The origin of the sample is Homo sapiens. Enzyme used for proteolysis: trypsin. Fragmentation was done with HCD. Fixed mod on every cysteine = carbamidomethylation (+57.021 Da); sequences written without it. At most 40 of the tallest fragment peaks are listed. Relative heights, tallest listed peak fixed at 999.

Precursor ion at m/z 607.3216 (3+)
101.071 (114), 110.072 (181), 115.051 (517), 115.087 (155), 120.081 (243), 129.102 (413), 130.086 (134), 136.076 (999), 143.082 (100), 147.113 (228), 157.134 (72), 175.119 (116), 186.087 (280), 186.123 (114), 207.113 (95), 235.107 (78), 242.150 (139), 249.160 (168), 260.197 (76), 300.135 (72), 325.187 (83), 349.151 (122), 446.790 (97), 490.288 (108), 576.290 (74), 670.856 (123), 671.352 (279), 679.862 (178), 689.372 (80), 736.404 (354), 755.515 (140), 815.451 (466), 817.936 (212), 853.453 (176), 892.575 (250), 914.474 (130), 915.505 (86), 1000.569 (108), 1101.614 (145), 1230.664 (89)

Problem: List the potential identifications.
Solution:
- [Carbamyl]-AAYLQETGKPLDETLK 99%

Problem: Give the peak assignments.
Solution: y1 147.113, y2 260.197, y4 490.288, y7 815.451, y9 1000.569, y10 1101.614, y11 1230.664, y12^2 679.862, y13^2 736.404, y14^2 817.936, y15^2 853.453, b1 115.051, b2 186.087, b3 349.151, y1-H2O 129.102, y1-NH3 130.086, y12-H2O^2 670.856, y12-NH3^2 671.352, GK internal 186.123, AY-CO internal 207.113, AY internal 235.107, LQ internal 242.150, Q immonium 101.071, Y immonium 136.076

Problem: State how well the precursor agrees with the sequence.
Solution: With a calculated m/z of 607.3194, the error comes to +3.6 ppm.

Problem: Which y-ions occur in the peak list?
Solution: y1, y2, y4, y7, y9, y10, y11, y12, y13, y14 and y15.

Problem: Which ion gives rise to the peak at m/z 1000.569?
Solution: Peak at m/z 1000.569, assigned y9: the last 9 residues (GKPLDETLK), charge 1+.